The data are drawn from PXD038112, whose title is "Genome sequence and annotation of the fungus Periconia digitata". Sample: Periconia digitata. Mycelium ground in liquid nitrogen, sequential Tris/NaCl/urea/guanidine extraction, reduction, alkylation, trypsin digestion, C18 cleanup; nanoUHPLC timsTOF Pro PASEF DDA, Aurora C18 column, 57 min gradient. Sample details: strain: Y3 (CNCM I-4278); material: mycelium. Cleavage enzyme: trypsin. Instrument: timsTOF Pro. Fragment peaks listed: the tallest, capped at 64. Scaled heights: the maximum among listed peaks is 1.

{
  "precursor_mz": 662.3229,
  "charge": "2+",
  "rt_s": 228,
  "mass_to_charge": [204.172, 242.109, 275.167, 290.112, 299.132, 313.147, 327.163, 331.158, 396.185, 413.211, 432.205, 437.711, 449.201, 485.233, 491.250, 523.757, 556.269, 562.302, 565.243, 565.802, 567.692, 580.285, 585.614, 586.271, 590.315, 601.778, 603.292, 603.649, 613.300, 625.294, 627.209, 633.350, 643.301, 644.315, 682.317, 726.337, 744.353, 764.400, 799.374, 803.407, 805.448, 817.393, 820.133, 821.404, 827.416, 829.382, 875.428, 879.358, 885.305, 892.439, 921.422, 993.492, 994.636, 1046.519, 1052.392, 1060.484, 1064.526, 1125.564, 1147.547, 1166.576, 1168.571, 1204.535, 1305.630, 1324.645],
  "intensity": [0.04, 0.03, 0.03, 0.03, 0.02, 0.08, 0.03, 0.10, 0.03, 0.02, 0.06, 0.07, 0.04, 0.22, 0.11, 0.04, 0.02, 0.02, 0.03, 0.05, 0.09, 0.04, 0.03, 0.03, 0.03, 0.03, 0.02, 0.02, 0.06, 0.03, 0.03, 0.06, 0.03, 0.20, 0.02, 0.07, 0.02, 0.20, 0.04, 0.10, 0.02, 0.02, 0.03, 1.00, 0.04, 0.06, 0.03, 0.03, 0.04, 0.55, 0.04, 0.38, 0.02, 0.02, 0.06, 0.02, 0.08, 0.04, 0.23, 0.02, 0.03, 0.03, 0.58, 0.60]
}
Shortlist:
1. ASTATAGTTASSAAR (prob. 99%)
Mods: none
Formula: C51H90N18O23
Monoisotopic mass: 1322.6426 Da
Error: -8.6 ppm
Fragment matches: {"491.250": "y5+", "821.404": "y9+", "892.439": "y10+", "993.492": "y11+", "1064.526": "y12+", "331.158": "b4+", "432.205": "b5+", "1046.519": "y12-H2O+", "523.757": "y12-H2O++", "1147.547": "y13-H2O+", "242.109": "b3-H2O+", "313.147": "b4-H2O+", "485.233": "b6-H2O+", "643.301": "b8-H2O+", "744.353": "b9-H2O+", "1060.484": "b13-H2O+"}